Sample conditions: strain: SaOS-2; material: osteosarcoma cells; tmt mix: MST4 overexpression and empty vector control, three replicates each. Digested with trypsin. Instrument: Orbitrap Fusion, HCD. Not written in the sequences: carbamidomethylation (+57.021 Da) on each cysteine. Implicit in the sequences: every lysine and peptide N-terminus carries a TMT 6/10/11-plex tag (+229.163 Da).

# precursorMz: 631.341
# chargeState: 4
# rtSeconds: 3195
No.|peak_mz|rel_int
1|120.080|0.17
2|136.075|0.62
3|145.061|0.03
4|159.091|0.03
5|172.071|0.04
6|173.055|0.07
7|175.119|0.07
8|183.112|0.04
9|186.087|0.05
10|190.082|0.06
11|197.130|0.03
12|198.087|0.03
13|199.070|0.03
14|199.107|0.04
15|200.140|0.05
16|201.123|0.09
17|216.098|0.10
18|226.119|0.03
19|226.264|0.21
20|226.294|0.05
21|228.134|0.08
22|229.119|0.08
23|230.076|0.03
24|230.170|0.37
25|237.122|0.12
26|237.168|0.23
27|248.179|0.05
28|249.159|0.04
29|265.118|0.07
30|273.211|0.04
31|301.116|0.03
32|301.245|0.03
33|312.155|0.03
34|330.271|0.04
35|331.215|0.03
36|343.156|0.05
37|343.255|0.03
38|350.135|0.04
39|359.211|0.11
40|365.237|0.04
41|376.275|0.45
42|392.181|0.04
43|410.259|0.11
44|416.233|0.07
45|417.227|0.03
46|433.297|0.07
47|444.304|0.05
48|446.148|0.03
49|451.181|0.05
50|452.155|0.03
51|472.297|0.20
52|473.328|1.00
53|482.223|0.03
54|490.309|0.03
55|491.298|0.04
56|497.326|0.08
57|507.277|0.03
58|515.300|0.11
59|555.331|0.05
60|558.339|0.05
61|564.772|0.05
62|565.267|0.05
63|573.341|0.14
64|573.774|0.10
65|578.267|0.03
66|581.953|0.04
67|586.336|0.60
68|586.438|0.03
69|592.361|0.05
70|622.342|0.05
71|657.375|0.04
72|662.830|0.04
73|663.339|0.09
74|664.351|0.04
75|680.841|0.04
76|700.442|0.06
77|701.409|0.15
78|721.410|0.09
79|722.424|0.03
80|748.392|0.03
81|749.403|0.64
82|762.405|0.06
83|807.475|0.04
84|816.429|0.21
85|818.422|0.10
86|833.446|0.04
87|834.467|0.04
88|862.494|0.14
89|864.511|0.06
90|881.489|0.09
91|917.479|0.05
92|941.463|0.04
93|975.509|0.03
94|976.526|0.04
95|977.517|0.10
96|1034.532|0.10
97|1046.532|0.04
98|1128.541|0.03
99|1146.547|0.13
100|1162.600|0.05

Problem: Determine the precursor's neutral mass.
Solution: (m/z − 1.00728) × 4 = 2521.335 Da.

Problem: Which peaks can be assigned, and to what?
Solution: 376.275 -> y1 +K; 473.328 -> y2 +P; 237.168 -> y2(2+); 975.509 -> y15(2+); 359.211 -> b1 +E; 472.297 -> b2 +I; 573.341 -> b3 +T; 701.409 -> b4 +Q; 816.429 -> b5 +D; 917.479 -> b6 +T; 1146.547 -> b8 +ND; 491.298 -> y7-H2O(2+); 555.331 -> b3-H2O; 1128.541 -> b8-H2O; 331.215 -> a1; 444.304 -> a2; 350.135 -> internal YAD; 446.148 -> internal DTND; 451.181 -> internal TYAD; 136.075 -> immonium Y; 230.170 -> tag ion

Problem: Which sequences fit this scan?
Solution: EITQDTNDITYADLNLPK 0.99

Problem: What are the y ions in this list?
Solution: y1, y2 and y15.